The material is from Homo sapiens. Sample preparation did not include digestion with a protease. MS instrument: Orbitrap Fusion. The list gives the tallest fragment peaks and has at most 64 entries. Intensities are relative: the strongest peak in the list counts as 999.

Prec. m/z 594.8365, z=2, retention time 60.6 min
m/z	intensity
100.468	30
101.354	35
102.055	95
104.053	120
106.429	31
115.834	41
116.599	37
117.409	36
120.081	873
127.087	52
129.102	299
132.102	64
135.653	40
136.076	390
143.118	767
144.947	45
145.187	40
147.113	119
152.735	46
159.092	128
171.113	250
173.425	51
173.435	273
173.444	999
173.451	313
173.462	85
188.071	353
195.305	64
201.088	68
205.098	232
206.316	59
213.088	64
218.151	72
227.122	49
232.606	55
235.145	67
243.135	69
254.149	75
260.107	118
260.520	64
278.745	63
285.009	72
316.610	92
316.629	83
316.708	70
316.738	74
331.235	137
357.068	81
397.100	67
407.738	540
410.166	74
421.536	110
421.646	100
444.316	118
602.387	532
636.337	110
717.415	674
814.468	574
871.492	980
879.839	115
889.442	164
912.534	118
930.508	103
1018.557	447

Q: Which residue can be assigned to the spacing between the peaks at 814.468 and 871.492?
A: The separation is 57.024, consistent with glycine (G) at residue mass 57.021.

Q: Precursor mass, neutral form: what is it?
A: (m/z − 1.00728) × 2 = 1187.658 Da.

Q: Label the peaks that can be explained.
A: 147.113 y1 +K; 218.151 y2 +A; 331.235 y3 +L; 444.316 y4 +L; 602.387 y6 +GT; 717.415 y7 +D; 814.468 y8 +P; 407.738 y8++; 871.492 y9 +G; 1018.557 y10 +F; 171.113 b2 +AV; 129.102 y1-H2O; 143.118 a2; 205.098 int FG; 213.088 int PD; 120.081 imm. F

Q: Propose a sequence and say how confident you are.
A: AVFGPDGTLLAK, probability 0.99

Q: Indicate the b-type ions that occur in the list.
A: b2.

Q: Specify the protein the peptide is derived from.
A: Omega-amidase NIT2 (NIT2, Q9NQR4), residues 98 to 109.